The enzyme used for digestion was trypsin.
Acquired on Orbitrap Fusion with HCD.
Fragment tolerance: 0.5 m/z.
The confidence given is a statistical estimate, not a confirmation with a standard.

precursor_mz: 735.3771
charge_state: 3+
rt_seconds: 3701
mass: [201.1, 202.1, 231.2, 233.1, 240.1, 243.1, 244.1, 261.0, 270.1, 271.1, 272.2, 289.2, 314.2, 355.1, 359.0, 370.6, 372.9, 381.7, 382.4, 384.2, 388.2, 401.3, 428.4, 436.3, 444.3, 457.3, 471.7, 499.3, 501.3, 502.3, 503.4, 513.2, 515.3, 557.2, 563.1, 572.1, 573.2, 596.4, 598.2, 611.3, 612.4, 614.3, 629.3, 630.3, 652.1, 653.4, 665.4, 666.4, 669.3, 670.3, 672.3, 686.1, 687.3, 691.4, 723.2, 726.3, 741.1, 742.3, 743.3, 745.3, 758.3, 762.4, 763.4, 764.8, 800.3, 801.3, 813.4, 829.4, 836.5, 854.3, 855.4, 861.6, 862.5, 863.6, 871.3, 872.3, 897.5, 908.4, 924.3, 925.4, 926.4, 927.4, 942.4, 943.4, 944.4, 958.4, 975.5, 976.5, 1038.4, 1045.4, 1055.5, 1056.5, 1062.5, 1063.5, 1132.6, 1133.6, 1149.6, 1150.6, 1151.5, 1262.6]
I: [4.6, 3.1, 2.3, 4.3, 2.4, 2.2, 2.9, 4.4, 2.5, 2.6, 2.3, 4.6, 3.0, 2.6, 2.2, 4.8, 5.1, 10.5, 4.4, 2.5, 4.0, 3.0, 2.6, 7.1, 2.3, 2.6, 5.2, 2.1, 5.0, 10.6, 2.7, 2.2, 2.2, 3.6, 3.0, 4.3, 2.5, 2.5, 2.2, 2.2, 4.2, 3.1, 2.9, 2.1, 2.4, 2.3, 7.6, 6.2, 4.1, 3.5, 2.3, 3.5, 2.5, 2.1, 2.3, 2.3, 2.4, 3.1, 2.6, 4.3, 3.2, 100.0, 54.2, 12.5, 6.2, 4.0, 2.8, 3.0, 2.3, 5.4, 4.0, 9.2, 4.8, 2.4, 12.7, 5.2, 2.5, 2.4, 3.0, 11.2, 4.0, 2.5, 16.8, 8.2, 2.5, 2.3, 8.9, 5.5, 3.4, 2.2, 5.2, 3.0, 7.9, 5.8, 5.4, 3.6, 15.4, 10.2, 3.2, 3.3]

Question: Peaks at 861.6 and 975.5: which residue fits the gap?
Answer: Gap 113.9: asparagine (N), residue mass 114.0.

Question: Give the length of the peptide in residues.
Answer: A total of 20 residues.

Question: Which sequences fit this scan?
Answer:
- LAEQDENAAISSNVPYTIIR 99%

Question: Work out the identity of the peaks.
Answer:
m/z 762.4: y6
m/z 763.4: y6 isotope
m/z 942.4: b9
m/z 1149.6: y10
m/z 871.3: b8
m/z 925.4: b9-17
m/z 502.3: y4
m/z 381.7: y6(2+)
m/z 1150.6: y10 isotope
m/z 861.6: y7
m/z 975.5: y8
m/z 943.4: b9 isotope
m/z 1062.5: y9
m/z 665.4: y5
m/z 800.3: b7
m/z 1063.5: y9 isotope
m/z 976.5: y8 isotope
m/z 854.3: b8-17
m/z 872.3: b8 isotope
m/z 1055.5: b10
m/z 862.5: y7 isotope
m/z 669.3: b6-17
m/z 801.3: b7 isotope
m/z 926.4: b9-17 isotope
m/z 557.2: b5
m/z 1262.6: y11
m/z 1056.5: b10 isotope
m/z 314.2: b3
m/z 401.3: y3
m/z 503.4: y4 isotope

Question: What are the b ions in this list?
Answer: b3, b5, b7, b8, b9 and b10.

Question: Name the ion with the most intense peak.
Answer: The peak at m/z 762.4 is the ion y6, which here means the last 6 residues (PYTIIR), charge 1+.